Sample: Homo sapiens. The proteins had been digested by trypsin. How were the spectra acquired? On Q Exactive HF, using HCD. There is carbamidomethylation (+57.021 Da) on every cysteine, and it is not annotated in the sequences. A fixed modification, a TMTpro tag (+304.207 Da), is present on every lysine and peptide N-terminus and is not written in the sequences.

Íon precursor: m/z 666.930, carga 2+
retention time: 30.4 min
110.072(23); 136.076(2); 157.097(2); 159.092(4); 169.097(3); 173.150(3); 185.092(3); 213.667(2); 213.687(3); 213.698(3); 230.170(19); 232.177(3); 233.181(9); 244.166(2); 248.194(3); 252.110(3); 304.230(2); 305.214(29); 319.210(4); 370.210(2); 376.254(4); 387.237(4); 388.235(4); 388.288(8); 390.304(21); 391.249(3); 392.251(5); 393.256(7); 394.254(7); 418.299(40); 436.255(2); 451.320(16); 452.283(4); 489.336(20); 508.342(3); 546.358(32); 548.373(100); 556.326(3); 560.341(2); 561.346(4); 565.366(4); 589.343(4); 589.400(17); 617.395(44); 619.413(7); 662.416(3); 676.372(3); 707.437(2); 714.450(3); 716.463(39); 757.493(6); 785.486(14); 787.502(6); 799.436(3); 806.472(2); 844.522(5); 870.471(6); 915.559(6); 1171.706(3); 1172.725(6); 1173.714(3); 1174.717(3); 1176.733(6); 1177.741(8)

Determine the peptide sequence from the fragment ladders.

The precursor at m/z 666.930, charge 2+, has a neutral mass of 1331.845 Da.

y series, read from the C-terminus, beginning at water plus a proton (19.018):
y1 451.320: +432.302 = K(+304.21)
y2 548.373: +97.053 = P
y3 619.413: +71.040 = A
y4 716.463: +97.050 = P
y5 787.502: +71.039 = A
y6 844.522: +57.020 = G
y7 915.559: +71.037 = A
Gap between the last y ion and the whole peptide (MH+): 417.29 = L/I with the terminal +304.21

b fragments, read from the N-terminus, starting with one proton (1.007):
b1 418.299: +417.292 = L/I with the terminal +304.21
b2 489.336: +71.037 = A
b3 546.358: +57.022 = G
b4 617.395: +71.037 = A
b5 714.450: +97.055 = P
b6 785.486: +71.036 = A
The gap from the last b ion to the whole peptide (MH+, less water) is 529.36, which corresponds to tentatively K(+304.21) + P, order unknown

The peptide that matches is LAGAPAPK, with a calculated mass of 1331.842 Da. The masses do not tell L from I, so that choice is not read from the ladders.

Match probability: 0.99
Ions assigned:
* 169.097 = internal AP
* 305.214 = tag ion
* 390.304 = a1
* 394.254 = y5(2+)
* 418.299 = b1
* 451.320 = y1
* 489.336 = b2
* 546.358 = b3
* 548.373 = y2
* 589.400 = a4
* 617.395 = b4
* 619.413 = y3
* 714.450 = b5
* 716.463 = y4
* 757.493 = a6
* 785.486 = b6
* 787.502 = y5
* 844.522 = y6
* 915.559 = y7